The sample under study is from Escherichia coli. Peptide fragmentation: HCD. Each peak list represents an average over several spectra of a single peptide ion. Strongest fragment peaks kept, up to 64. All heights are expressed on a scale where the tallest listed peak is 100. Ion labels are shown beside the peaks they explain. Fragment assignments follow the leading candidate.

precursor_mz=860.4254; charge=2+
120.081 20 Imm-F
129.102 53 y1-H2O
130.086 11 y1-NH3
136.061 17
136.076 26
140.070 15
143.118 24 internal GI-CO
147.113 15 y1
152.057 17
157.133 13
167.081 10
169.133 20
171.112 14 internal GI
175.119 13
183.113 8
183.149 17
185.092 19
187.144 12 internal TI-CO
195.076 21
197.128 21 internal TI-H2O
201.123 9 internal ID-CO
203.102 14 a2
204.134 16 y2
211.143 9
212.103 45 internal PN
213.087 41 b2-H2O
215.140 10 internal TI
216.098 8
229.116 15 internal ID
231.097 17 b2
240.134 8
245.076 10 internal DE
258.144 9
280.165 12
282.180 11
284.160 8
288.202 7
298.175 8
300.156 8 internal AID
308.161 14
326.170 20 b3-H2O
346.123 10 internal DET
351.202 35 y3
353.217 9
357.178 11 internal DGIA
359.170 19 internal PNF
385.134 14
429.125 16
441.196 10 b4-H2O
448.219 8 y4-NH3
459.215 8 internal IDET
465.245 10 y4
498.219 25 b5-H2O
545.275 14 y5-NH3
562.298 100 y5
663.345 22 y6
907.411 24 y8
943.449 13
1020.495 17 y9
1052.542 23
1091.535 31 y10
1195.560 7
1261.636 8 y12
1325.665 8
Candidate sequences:
- ETIDGIAIDETPNFGK - very strong
Modifications: none
Backbone bonds with an ion: 11 of 15